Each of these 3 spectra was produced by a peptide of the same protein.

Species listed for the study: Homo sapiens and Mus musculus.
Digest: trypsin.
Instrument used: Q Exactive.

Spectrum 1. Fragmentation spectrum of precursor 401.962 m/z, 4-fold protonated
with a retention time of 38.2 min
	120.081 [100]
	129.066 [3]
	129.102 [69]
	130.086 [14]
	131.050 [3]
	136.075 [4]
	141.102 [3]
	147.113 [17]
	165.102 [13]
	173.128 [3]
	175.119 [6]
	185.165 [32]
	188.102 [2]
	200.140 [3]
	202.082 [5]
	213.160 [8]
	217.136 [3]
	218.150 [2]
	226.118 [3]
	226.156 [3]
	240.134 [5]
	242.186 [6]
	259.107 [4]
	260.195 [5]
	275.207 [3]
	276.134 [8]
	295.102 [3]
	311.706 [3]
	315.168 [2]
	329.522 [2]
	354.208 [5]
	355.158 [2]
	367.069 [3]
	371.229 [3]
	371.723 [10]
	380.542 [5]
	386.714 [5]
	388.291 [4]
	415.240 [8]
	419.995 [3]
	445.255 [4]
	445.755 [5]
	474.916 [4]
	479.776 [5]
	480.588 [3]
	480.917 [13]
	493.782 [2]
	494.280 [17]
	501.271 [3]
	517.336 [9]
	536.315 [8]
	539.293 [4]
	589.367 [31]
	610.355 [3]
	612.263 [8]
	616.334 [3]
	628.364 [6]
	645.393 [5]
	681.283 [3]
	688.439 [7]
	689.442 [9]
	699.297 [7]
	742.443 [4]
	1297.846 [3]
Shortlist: {"FQEAKGDSPQEKLK": "high"}
Identified fragments:
	120.081 [100] = imm. F
	129.066 [3] = n/a
	129.102 [69] = y1-H2O
	130.086 [14] = y1-NH3
	131.050 [3] = n/a
	136.075 [4] = n/a
	141.102 [3] = n/a
	147.113 [17] = y1
	165.102 [13] = n/a
	173.128 [3] = n/a
	175.119 [6] = n/a
	185.165 [32] = n/a
	188.102 [2] = n/a
	200.140 [3] = n/a
	202.082 [5] = n/a
	213.160 [8] = n/a
	217.136 [3] = n/a
	218.150 [2] = n/a
	226.118 [3] = n/a
	226.156 [3] = n/a
	240.134 [5] = n/a
	242.186 [6] = y2-H2O
	259.107 [4] = b2-NH3
	260.195 [5] = y2
	275.207 [3] = n/a
	276.134 [8] = b2
	295.102 [3] = n/a
	311.706 [3] = n/a
	315.168 [2] = n/a
	329.522 [2] = n/a
	354.208 [5] = n/a
	355.158 [2] = PQE internal
	367.069 [3] = n/a
	371.229 [3] = EKL internal
	371.723 [10] = y6++
	380.542 [5] = n/a
	386.714 [5] = n/a
	388.291 [4] = y3
	415.240 [8] = y7++
	419.995 [3] = n/a
	445.255 [4] = n/a
	445.755 [5] = n/a
	474.916 [4] = n/a
	479.776 [5] = n/a
	480.588 [3] = n/a
	480.917 [13] = n/a
	493.782 [2] = n/a
	494.280 [17] = n/a
	501.271 [3] = y9++
	517.336 [9] = y4
	536.315 [8] = n/a
	539.293 [4] = n/a
	589.367 [31] = n/a
	610.355 [3] = n/a
	612.263 [8] = n/a
	616.334 [3] = n/a
	628.364 [6] = y5-NH3
	645.393 [5] = y5
	681.283 [3] = n/a
	688.439 [7] = n/a
	689.442 [9] = n/a
	699.297 [7] = n/a
	742.443 [4] = y6
	1297.846 [3] = n/a

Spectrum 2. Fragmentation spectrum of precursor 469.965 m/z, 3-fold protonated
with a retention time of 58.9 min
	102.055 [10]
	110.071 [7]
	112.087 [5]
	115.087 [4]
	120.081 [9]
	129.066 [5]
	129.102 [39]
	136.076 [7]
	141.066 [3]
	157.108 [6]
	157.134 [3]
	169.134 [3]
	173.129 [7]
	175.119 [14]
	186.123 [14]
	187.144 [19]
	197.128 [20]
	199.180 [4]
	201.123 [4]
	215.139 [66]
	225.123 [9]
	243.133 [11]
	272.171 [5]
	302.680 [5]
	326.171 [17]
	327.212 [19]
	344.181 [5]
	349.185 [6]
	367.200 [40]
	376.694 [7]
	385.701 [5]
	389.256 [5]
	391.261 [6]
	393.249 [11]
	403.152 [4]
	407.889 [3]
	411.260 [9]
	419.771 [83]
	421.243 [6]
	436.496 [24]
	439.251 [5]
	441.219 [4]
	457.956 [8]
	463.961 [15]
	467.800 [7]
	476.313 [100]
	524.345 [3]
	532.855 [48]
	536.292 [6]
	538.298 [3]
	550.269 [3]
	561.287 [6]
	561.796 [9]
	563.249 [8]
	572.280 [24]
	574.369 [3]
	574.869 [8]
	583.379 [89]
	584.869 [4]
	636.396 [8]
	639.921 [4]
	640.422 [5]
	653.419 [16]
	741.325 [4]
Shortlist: {"ELTLLGKPKRPR": "high"}
Identified fragments:
	102.055 [10] = a1
	110.071 [7] = n/a
	112.087 [5] = imm. R-NH3
	115.087 [4] = n/a
	120.081 [9] = n/a
	129.066 [5] = n/a
	129.102 [39] = n/a
	136.076 [7] = n/a
	141.066 [3] = n/a
	157.108 [6] = y1-H2O
	157.134 [3] = n/a
	169.134 [3] = n/a
	173.129 [7] = n/a
	175.119 [14] = y1
	186.123 [14] = GK internal
	187.144 [19] = n/a
	197.128 [20] = n/a
	199.180 [4] = n/a
	201.123 [4] = n/a
	215.139 [66] = a2
	225.123 [9] = b2-H2O
	243.133 [11] = b2
	272.171 [5] = y2
	302.680 [5] = n/a
	326.171 [17] = b3-H2O
	327.212 [19] = y5++
	344.181 [5] = b3
	349.185 [6] = n/a
	367.200 [40] = n/a
	376.694 [7] = n/a
	385.701 [5] = n/a
	389.256 [5] = y10+++
	391.261 [6] = y6++
	393.249 [11] = n/a
	403.152 [4] = n/a
	407.889 [3] = n/a
	411.260 [9] = y7-NH3++
	419.771 [83] = y7++
	421.243 [6] = n/a
	436.496 [24] = n/a
	439.251 [5] = b4-H2O
	441.219 [4] = n/a
	457.956 [8] = n/a
	463.961 [15] = p-H2O+++
	467.800 [7] = y8-NH3++
	476.313 [100] = y8++
	524.345 [3] = y9-NH3++
	532.855 [48] = y9++
	536.292 [6] = n/a
	538.298 [3] = n/a
	550.269 [3] = n/a
	561.287 [6] = n/a
	561.796 [9] = n/a
	563.249 [8] = n/a
	572.280 [24] = n/a
	574.369 [3] = y10-H2O++
	574.869 [8] = y10-NH3++
	583.379 [89] = y10++
	584.869 [4] = n/a
	636.396 [8] = y5-NH3
	639.921 [4] = y11++
	640.422 [5] = y11++ 13C
	653.419 [16] = y5
	741.325 [4] = n/a

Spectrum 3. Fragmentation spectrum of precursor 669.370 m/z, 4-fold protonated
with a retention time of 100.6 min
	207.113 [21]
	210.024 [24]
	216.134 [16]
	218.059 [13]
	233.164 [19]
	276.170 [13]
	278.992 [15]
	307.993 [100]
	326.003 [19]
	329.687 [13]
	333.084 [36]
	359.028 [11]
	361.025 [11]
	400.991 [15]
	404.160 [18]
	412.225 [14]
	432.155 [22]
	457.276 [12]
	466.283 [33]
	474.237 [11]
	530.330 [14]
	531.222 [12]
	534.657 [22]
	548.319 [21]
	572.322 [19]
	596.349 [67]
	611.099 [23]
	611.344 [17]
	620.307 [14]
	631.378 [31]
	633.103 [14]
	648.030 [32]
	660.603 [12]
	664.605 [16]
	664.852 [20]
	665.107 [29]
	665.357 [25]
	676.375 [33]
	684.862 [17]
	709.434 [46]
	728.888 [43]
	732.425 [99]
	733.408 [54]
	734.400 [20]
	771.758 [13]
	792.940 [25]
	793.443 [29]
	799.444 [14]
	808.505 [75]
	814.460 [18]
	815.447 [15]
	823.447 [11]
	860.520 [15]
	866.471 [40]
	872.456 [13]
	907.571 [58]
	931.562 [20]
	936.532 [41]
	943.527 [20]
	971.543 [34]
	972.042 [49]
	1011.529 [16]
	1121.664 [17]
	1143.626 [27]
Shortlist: {"FSKEQLPIFKAQNPDAKTTELIR": "high"}
Identified fragments:
	207.113 [21] = a2
	210.024 [24] = n/a
	216.134 [16] = n/a
	218.059 [13] = n/a
	233.164 [19] = n/a
	276.170 [13] = n/a
	278.992 [15] = n/a
	307.993 [100] = n/a
	326.003 [19] = n/a
	329.687 [13] = n/a
	333.084 [36] = n/a
	359.028 [11] = n/a
	361.025 [11] = n/a
	400.991 [15] = n/a
	404.160 [18] = n/a
	412.225 [14] = n/a
	432.155 [22] = n/a
	457.276 [12] = y8-H2O++
	466.283 [33] = y8++
	474.237 [11] = b4-H2O
	530.330 [14] = y4
	531.222 [12] = n/a
	534.657 [22] = n/a
	548.319 [21] = n/a
	572.322 [19] = y10++
	596.349 [67] = n/a
	611.099 [23] = n/a
	611.344 [17] = n/a
	620.307 [14] = b5
	631.378 [31] = y5
	633.103 [14] = n/a
	648.030 [32] = y17+++
	660.603 [12] = n/a
	664.605 [16] = n/a
	664.852 [20] = n/a
	665.107 [29] = p-NH3++++
	665.357 [25] = p-NH3++++ 13C
	676.375 [33] = n/a
	684.862 [17] = y12-NH3++
	709.434 [46] = n/a
	728.888 [43] = y13++
	732.425 [99] = y6
	733.408 [54] = n/a
	734.400 [20] = n/a
	771.758 [13] = n/a
	792.940 [25] = y14++
	793.443 [29] = y14++ 13C
	799.444 [14] = n/a
	808.505 [75] = n/a
	814.460 [18] = n/a
	815.447 [15] = n/a
	823.447 [11] = n/a
	860.520 [15] = y7
	866.471 [40] = y15++
	872.456 [13] = b15++
	907.571 [58] = n/a
	931.562 [20] = y8
	936.532 [41] = n/a
	943.527 [20] = b8
	971.543 [34] = y17++
	972.042 [49] = y17++ 13C
	1011.529 [16] = n/a
	1121.664 [17] = n/a
	1143.626 [27] = n/a

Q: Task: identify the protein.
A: Transcription factor A, mitochondrial (TFAM, Q00059, Homo sapiens).

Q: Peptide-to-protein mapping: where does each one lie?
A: FSKEQLPIFKAQNPDAKTTELIR (60-82), ELTLLGKPKRPR (148-159), FQEAKGDSPQEKLK (170-183).

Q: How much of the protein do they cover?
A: Coverage = 49/246 residues = 20%.